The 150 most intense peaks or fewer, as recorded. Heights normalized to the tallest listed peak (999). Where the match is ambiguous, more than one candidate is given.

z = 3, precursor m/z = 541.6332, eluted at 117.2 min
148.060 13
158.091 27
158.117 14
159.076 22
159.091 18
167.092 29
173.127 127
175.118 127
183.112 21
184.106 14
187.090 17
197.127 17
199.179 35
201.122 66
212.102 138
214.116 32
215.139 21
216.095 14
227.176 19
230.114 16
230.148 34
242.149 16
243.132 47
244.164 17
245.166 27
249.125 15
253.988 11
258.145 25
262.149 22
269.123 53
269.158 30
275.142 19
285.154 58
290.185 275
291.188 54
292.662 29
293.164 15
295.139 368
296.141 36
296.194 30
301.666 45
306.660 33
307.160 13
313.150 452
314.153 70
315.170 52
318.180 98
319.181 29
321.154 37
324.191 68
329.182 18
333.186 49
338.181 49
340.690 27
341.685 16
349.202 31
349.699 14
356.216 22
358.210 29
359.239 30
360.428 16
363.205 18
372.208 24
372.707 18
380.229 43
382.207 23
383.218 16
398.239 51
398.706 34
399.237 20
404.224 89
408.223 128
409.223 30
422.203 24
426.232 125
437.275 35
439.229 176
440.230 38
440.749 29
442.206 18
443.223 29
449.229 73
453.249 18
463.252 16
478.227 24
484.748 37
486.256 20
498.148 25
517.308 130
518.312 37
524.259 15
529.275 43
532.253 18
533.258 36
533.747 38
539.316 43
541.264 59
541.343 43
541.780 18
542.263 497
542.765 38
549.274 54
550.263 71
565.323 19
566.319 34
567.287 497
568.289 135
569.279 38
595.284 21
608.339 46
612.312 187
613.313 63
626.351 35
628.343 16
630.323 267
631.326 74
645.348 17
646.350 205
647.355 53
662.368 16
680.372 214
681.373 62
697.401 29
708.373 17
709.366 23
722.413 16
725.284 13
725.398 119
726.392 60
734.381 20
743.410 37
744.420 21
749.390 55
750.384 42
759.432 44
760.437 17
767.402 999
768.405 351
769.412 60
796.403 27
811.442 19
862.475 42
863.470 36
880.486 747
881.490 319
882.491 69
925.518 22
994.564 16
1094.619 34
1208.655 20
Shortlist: {"(+57.02)-LFPNTIISIQTYR": "70%"}
Interpreted peaks:
y1-NH3 158.091
int IS-CO 173.127
y1 175.118
int IS-H2O 183.112
int PN-CO 184.106
int TI-H2O 197.127
int II-CO 199.179
int IS 201.122
int PN 212.102
int TI 215.139
int II 227.176
int QT 230.114
int IQ 242.149
y4-H2O^2 275.142
a2 290.185
a2 13C 291.188
int PNT-H2O 295.139
int PNT-H2O 13C 296.141
int PNT 313.150
int PNT 13C 314.153
b2 318.180
b2 13C 319.181
y2-NH3 321.154
int NTI 329.182
y2 338.181
y5^2 340.690
y3-NH3 422.203
int PNTI 426.232
y3 439.229
y3 13C 440.230
y7^2 440.749
b4 529.275
int PNTII 539.316
y4-H2O 549.274
y4-NH3 550.263
y4 567.287
y4 13C 568.289
b5-H2O 612.312
b5-H2O 13C 613.313
int PNTIIS 626.351
b5 630.323
b5 13C 631.326
y5-H2O 662.368
y5 680.372
y5 13C 681.373
b6-H2O 725.398
b6 743.410
b6 13C 744.420
y6-H2O 749.390
y6-NH3 750.384
y6 767.402
y6 13C 768.405
y6 13C2 769.412
y7-H2O 862.475
y7 880.486
y7 13C 881.490
y7 13C2 882.491
b8-H2O 925.518
y9 1094.619
y10 1208.655

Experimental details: The origin of the sample is Arabidopsis thaliana. The proteins were cleaved with trypsin.